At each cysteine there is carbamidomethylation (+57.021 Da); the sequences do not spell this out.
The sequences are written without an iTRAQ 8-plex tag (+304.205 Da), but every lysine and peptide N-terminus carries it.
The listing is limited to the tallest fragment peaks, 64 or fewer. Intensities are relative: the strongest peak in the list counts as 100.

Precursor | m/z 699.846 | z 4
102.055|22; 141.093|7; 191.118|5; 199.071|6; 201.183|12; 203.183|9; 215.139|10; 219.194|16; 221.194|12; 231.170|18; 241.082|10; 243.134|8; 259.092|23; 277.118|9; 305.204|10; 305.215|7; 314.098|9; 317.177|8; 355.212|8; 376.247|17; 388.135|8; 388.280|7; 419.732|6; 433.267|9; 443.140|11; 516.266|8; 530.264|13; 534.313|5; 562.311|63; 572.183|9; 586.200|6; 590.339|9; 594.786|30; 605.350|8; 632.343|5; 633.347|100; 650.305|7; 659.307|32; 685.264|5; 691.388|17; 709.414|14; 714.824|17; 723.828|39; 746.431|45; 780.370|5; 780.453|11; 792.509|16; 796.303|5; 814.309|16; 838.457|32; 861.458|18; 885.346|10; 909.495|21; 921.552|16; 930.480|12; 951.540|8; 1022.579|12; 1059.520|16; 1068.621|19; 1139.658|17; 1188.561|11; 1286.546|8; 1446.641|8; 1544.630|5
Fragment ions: y2 +LV 231.17, y4 +KE 792.51, y5 +E 921.55, y6 +F 1068.62, y7 +A 1139.66, y9(2+) +EL 691.39, b1 +A 376.25, b2 +G 433.27, b3 +E 562.31, b4 +A 633.35, b5 +L 746.43, b6 +D 861.46, b9 +S[Phospho]EE 1286.55, b11 +EE 1544.63, b7-H3PO4 930.48, b8-H3PO4 1059.52, b9-H3PO4 1188.56, b11-H3PO4 1446.64, a3 534.31, a4 605.35, internal EL-CO 215.14, internal EE-H2O 241.08, internal EL 243.13, internal EE 259.09, internal FE 277.12, internal EEE 388.14, internal FEK 709.41, internal AFEK 780.45, internal FEKE 838.46, immonium E 102.06, cleaved tag 305.22
Candidate: AGEALDS[Phospho]EEEELAFEKELV
Chance of being right: 99%
Elemental formula: C105[13C]14H191N26[15N]2O46P
Backbone bonds with an ion: 14 of 18
Stretches of unproven order: S7-E9, K16-E17, L18-V19

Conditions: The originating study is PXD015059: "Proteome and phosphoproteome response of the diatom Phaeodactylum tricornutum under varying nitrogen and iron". The biological source of the sample is Phaeodactylum tricornutum. The sample: material: cells; fraction: fraction 2. Instrument for these spectra: LTQ Orbitrap Velos.